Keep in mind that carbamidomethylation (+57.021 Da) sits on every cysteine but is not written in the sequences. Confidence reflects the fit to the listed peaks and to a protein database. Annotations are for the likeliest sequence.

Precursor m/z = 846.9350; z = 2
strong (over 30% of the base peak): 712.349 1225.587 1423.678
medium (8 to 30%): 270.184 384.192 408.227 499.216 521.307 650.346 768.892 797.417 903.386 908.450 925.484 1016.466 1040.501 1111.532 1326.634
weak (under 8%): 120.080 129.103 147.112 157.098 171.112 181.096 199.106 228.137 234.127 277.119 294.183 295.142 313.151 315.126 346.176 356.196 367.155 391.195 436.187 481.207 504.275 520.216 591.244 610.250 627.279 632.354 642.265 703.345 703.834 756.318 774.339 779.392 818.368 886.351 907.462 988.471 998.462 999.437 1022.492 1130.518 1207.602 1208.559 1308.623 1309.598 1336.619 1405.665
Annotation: {"immonium F": 120.080, "a2": 129.103, "y1": 147.112, "b2": 157.098, "internal PT-CO": 171.112, "internal PT-H2O": 181.096, "internal PT": 199.106, "b3": 270.184, "internal FE": 277.119, "y2": 294.183, "internal PTN-H2O": 295.142, "internal PTN": 313.151, "y3-NH3": 391.195, "y3": 408.227, "internal PTNAD": 499.216, "y4-NH3": 504.275, "y4": 521.307, "y5": 650.346, "y12-H2O^2": 703.345, "y12-NH3^2": 703.834, "y12^2": 712.349, "y13^2": 768.892, "y6": 797.417, "y7-H2O": 907.462, "y7-NH3": 908.450, "y7": 925.484, "y8-H2O": 1022.492, "y8": 1040.501, "y9": 1111.532, "y10-NH3": 1208.559, "y10": 1225.587, "y11-H2O": 1308.623, "y11-NH3": 1309.598, "y11": 1326.634, "y12-H2O": 1405.665, "y12": 1423.678}
Matches:
- GVIPTNADQFEINFK, firm, 99%
PTMs: none; Theoretical neutral mass: 1691.8519 Da; Mass error: +2.1 ppm; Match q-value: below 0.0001; Measured neutral mass: 1691.855 Da; Residues the ladder does not order: G1-V2

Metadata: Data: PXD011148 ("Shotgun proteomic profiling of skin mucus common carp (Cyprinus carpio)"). Organism(s): Cyprinus carpio. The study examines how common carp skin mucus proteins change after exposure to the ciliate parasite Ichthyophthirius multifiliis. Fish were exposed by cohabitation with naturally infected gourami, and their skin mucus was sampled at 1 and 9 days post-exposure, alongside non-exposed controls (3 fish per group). The sample: material: skin mucus; treatment: non-exposed control; group: non-exposed control. Cleavage enzyme: trypsin. Instrument: TripleTOF 5600.